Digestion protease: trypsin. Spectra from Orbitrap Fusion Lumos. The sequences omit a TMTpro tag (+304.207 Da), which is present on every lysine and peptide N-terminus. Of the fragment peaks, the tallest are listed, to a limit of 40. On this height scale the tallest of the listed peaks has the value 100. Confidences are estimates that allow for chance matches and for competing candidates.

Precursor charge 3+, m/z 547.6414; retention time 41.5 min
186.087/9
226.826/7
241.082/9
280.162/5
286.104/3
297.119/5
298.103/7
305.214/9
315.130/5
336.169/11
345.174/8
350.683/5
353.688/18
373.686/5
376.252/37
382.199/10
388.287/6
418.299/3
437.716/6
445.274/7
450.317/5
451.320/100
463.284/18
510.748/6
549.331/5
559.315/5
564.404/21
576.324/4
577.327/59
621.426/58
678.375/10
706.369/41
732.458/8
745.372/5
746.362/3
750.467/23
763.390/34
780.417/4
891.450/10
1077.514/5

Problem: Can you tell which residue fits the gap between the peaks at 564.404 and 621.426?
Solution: The match is glycine (G): gap 57.022, residue mass 57.021.

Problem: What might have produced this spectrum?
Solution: ASNEGQEGLK (confident)

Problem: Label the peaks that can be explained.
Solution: y1 (451.320); b3 (577.327); y3 (621.426); b4 (706.369); b1 (376.252); b5 (763.390); y4 (750.467); y2 (564.404); b2 (463.284); b6 (891.450); a4 (678.375); internal GQ (186.087); whole tag (305.214); y4-H2O (732.458); b2-H2O (445.274); internal EGQ-H2O (297.119); internal EGQ (315.130); b3-H2O (559.315); a3 (549.331); b8 (1077.514); b5-NH3 (746.362)

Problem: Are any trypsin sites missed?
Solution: Missed sites: 0.

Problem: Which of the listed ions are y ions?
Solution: y1, y2, y3 and y4.

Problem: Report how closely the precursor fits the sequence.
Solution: The m/z calculates to 547.6415, so the error is -0.2 ppm.

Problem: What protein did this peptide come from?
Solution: Enoyl-CoA hydratase/isomerase family protein (Bd3579, Q6MHG6), residues 237 to 246.